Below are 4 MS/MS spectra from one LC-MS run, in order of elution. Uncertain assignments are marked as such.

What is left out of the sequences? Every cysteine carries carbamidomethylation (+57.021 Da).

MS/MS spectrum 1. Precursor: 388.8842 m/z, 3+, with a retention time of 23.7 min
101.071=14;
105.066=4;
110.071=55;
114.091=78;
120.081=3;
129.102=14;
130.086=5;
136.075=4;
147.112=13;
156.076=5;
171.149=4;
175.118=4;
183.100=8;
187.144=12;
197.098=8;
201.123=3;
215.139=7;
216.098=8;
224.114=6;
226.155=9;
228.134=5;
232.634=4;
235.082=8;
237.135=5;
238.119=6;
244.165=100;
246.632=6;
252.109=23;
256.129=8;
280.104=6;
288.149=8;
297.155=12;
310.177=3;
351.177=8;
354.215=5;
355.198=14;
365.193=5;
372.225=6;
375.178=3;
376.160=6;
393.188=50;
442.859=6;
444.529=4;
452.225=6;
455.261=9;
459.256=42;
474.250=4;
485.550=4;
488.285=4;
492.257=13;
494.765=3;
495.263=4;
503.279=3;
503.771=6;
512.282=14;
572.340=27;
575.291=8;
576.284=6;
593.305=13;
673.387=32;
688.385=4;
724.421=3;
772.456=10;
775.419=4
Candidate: (ac)-VNHVTLSQPK (confident)
Fragment assignments: y1 +K at 147.112; y2 +P at 244.165; y3 +Q at 372.225; y4 +S at 459.256; y5 +L at 572.340; y6 +T at 673.387; y7 +V at 772.456; y8^2+ +H at 455.261; y9^2+ +N at 512.282; b2 +(ac)-VN at 256.129; b3 +H at 393.188; b3^2+ at 197.098; b4 +V at 492.257; b4^2+ at 246.632; b5 +T at 593.305; b5^2+ at 297.155; y1-18 at 129.102; y1-17 at 130.086; y2-18 at 226.155; y3-18 at 354.215; y3-17 at 355.198; y9-18^2+ at 503.279; y9-17^2+ at 503.771; b2-18 at 238.119; b3-18 at 375.178; b3-17 at 376.160; b4-18 at 474.250; b5-18 at 575.291; b5-18^2+ at 288.149; a1 at 114.091; a2 at 228.134; a3 at 365.193; internal TL-28 at 187.144; internal VT at 201.123; internal TL at 215.139; internal SQ at 216.098; internal NH-28 at 224.114; internal HV at 237.135; internal NH at 252.109; internal NHV at 351.177; internal NHVT at 452.225; imm Q at 101.071; imm H at 110.071

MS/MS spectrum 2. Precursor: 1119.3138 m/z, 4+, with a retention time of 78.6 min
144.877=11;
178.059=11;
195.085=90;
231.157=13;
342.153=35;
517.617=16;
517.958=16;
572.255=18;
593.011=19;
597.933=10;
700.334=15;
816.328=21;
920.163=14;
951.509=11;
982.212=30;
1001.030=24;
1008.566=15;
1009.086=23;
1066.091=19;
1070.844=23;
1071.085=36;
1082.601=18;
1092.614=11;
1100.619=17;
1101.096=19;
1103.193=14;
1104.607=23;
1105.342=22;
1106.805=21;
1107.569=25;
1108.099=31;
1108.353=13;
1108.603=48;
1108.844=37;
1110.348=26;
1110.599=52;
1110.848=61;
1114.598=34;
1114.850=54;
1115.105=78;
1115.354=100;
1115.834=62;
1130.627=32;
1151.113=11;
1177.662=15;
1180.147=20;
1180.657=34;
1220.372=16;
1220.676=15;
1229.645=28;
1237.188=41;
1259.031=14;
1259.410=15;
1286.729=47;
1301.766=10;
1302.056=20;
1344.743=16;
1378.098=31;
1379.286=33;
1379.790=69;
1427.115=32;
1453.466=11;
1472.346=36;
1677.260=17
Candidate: GHFTEEDKATITSLWGKVNVEDAGGETLGRLLVVYPWTQR isolated at M+1 (possible); else GHFTEEDKATITSLWGKVN(deam)VEDAGGETLGRLLVVYPWTQR (unlikely)
Fragment assignments, assuming the first: y18^2+ at 1008.566; y19^2+ +D at 1066.091; y21^2+ +VE at 1180.147; y38^3+ at 1427.115; b2 +GH at 195.085; b3 +F at 342.153; b5 +TE at 572.255; b7 +ED at 816.328; b18^2+ at 1001.030; b20^2+ +NV at 1107.569; b13-18^2+ at 700.334; prec-18^4+ at 1114.598; prec-17^4+ at 1114.850; prec-17^4+ 13C at 1115.105; prec-17^4+ 13C2 at 1115.354; y21^2+ 13C at 1180.657

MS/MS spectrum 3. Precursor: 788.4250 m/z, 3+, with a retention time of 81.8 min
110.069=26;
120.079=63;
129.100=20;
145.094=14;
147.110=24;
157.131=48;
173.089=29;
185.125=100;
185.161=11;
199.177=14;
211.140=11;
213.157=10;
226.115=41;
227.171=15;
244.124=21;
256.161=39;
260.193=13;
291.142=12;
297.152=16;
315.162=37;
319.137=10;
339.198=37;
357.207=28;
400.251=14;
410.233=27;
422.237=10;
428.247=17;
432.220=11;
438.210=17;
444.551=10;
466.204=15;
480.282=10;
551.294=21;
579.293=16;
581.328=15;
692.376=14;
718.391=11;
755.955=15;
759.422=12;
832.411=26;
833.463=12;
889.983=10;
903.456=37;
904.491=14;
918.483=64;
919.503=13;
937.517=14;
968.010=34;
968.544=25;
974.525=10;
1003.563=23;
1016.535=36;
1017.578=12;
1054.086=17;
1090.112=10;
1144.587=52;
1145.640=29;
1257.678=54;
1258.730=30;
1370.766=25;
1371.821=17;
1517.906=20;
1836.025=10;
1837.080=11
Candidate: LAATAVGGGFFLLQLANHTGYIK isolated at M+1 (probable)
Fragment assignments: y1 +K at 147.110; y2 +I at 260.193; y4 +GY at 480.282; y5 +T at 581.328; y6 +H at 718.391; y7 +N at 832.411; y8 +A at 903.456; y9 +L at 1016.535; y10 +Q at 1144.587; y11 +L at 1257.678; y12 +L at 1370.766; y13^2+ +F at 759.422; y16^2+ +GGF at 889.983; y17^2+ +G at 918.483; y18^2+ +V at 968.010; y19^2+ +A at 1003.563; y20^2+ +T at 1054.086; b2 +LA at 185.125; b3 +A at 256.161; b4 +T at 357.207; b5 +A at 428.247; y1-18 at 129.100; b4-18 at 339.198; b5-18 at 410.233; b11-18 at 974.525; a2 at 157.131; a5 at 400.251; internal AT-28 at 145.094; internal AT at 173.089; internal LL-28 at 199.177; internal AAT-18 at 226.115; internal LL at 227.171; internal AAT at 244.124; internal AATA at 315.162; internal GGGF at 319.137; imm H at 110.069; imm F at 120.079

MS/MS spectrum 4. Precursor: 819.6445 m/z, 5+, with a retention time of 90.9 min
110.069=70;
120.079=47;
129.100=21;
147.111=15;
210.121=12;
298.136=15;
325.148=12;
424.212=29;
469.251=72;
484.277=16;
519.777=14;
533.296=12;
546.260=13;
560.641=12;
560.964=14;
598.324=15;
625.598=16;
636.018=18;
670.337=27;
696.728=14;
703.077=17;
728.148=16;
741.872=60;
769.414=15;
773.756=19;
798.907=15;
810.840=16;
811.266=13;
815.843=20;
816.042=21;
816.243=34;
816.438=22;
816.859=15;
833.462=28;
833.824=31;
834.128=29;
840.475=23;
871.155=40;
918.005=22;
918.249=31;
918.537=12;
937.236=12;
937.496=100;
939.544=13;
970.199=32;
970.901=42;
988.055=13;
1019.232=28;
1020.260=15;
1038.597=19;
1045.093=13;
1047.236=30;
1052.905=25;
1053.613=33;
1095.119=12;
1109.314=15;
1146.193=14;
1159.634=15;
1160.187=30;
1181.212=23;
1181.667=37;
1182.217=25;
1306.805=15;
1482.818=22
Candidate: LRVDPVN(deam)FKLLSHCLLVTLAAHLPAEFTPAVHASLDK (likely); else LRVDPVNFKLLSHCLLVTLAAHLPAEFTPAVHASLDK isolated at M+1 (unlikely)
Fragment assignments, assuming the first: y1 +K at 147.111; y5 at 533.296; y6 +H at 670.337; y7 +V at 769.414; y9 +PA at 937.496; y9^2+ at 469.251; y10^2+ +T at 519.777; y14^2+ at 741.872; b4 at 484.277; b14^3+ at 560.964; b18^3+ at 703.077; b21^2+ +LAA at 1181.667; y1-18 at 129.100; b18-18^2+ at 1045.093; prec-18^5+ at 816.042; prec-17^5+ at 816.243; internal PAE at 298.136; imm H at 110.069; imm F at 120.079; prec-17^5+ 13C at 816.438

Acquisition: The specimen is from Homo sapiens. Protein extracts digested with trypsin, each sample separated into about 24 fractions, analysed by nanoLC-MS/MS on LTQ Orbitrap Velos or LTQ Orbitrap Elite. The digesting enzyme was trypsin. The fragmentation method was HCD.